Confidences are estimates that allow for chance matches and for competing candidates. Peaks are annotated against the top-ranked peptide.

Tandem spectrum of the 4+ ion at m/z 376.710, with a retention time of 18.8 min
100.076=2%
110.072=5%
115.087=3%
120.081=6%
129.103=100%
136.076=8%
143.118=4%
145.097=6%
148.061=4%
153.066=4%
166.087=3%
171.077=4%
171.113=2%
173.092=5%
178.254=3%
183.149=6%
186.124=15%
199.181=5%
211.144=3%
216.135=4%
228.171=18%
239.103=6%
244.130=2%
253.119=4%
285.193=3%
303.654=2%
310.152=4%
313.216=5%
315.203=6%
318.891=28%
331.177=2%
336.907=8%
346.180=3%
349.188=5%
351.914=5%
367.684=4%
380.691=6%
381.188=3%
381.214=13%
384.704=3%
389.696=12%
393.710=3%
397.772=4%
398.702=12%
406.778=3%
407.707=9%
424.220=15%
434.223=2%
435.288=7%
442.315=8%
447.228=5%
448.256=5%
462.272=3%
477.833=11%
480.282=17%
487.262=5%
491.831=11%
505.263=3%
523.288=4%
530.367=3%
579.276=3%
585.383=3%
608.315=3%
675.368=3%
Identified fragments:
- y1, 166.087
- y2, 253.119
- y3, 381.214
- y4, 480.282
- b2, 173.092
- b3, 310.152
- b8^2, 407.707
- y4-18, 462.272
- b6-18, 608.315
- b8-18^2, 398.702
- b9-18^2, 447.228
- a2, 145.097
- int. VKS, 315.203
- imm H, 110.072
- imm F, 120.081
Possible peptides:
- ATHKTSTSPIVKSF, probability 0.99
Elemental formula: C67H110N18O21 | Intensity explained: 21% | Cleavages seen: 7 of 13 | Neutral mass: 1502.811 Da | Termini: one end was not made by the enzyme

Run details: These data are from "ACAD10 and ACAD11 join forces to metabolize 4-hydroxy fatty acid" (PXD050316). Sample species: Homo sapiens. Proteins were subjected to digestion with Glu-C. The instrument in this experiment was Orbitrap Fusion Lumos; ions were fragmented by HCD.